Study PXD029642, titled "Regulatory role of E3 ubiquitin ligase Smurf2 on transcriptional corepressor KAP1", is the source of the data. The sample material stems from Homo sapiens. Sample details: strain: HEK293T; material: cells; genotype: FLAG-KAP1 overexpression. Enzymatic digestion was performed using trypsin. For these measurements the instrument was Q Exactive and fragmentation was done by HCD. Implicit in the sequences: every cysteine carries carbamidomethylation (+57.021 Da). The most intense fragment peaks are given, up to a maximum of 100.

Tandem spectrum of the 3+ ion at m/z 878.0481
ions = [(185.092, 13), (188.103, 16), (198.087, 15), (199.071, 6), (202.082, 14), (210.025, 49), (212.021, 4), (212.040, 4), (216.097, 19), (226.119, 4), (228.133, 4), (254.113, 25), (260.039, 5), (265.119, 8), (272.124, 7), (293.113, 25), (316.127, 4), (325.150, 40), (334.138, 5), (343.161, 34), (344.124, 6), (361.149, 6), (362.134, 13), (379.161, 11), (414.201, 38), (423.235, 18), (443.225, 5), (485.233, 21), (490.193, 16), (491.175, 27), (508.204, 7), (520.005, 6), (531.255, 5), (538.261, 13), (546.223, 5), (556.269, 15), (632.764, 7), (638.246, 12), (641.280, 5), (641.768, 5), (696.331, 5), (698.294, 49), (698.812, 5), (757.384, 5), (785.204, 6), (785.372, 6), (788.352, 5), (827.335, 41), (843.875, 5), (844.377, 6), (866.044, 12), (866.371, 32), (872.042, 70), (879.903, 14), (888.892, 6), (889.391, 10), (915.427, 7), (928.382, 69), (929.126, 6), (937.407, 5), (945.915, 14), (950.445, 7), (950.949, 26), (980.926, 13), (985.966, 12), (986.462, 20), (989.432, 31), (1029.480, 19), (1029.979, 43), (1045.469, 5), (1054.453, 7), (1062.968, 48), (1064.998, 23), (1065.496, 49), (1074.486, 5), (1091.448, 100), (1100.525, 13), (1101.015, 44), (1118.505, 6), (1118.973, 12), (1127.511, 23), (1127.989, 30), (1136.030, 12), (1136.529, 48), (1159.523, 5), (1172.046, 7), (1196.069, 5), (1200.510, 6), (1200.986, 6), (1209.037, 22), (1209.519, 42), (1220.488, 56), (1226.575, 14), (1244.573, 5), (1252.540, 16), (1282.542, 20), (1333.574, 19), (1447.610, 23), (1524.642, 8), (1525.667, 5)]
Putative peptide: QSYEFSNSNKNLEYTECDTFR [99%]
PTMs: only the fixed ones | Molecular formula: C112H162N30O42S | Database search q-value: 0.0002 | Taxon: Homo sapiens | Order not fixed by the main ion series: S8-N9, T19-R21
Annotated peaks: 423.24 -> y3 | 538.26 -> y4 | 698.29 -> y5 | 827.34 -> y6 | 928.38 -> y7 | 1091.45 -> y8 | 546.22 -> y8^2 | 1220.49 -> y9 | 1333.57 -> y10 | 1447.61 -> y11 | 788.35 -> y12^2 | 888.89 -> y14^2 | 945.92 -> y15^2 | 989.43 -> y16^2 | 1062.97 -> y17^2 | 1252.54 -> y20^2 | 216.10 -> b2 | 379.16 -> b3 | 508.20 -> b4 | 937.41 -> y15-17^2 | 980.93 -> y16-17^2 | 1054.45 -> y17-17^2 | 1118.97 -> y18-17^2 | 1200.51 -> y19-17^2 | 198.09 -> b2-18 | 199.07 -> b2-17 | 361.15 -> b3-18 | 362.13 -> b3-17 | 490.19 -> b4-18 | 491.18 -> b4-17 | 638.25 -> b5-17 | 1282.54 -> b11-17 | 641.28 -> b11-18^2 | 641.77 -> b11-17^2 | 1524.64 -> b13-17 | 843.88 -> b14-18^2 | 188.10 -> a2 | 872.04 -> p-18^3 | 202.08 -> internal-SN | 228.13 -> internal-NL | 265.12 -> internal-YT | 293.11 -> internal-YE | 316.13 -> internal-NSN | 844.38 -> b14-18^2 13C | 889.39 -> y14^2 13C